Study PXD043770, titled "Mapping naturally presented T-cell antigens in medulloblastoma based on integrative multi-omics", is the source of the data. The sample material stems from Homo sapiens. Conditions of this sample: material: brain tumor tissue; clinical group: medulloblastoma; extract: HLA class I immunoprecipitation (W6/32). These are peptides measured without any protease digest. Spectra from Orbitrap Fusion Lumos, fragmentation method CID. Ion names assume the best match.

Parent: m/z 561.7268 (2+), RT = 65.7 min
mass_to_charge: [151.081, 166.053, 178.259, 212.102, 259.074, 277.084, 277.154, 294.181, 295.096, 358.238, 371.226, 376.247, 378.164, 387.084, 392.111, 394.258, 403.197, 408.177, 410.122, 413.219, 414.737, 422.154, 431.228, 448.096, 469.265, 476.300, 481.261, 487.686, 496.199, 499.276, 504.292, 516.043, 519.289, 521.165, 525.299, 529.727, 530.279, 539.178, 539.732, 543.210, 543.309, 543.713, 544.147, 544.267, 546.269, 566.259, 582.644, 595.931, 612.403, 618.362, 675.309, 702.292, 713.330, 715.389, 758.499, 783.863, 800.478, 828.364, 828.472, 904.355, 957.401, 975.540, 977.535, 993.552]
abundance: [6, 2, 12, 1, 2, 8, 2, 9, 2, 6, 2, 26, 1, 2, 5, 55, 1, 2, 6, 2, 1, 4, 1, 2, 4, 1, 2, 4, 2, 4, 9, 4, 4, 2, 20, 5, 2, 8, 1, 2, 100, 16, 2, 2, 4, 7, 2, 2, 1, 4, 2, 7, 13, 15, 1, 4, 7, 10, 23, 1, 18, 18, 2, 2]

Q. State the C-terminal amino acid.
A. The residue is methionine (M).

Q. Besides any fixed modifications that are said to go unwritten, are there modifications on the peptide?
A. Yes - oxidation on M9.

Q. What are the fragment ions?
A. [(166.053, "y1"), (277.084, "y2-H2O"), (295.096, "y2"), (392.111, "y3-H2O"), (403.197, "b4"), (410.122, "y3"), (529.727, "parent-CH4SO++"), (539.178, "y4-H2O"), (566.259, "b5"), (713.330, "b6"), (828.364, "b7"), (957.401, "b8")]

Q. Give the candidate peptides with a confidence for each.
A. FPASYFDEM[Oxidation]
Probability correct: 99%
Likely also present: RLSFPNLFK, 2+, precursor 561.33. Ions: y2 294.181, b4 504.292, y5 618.362, b6 715.389, b7 828.472, b8 975.540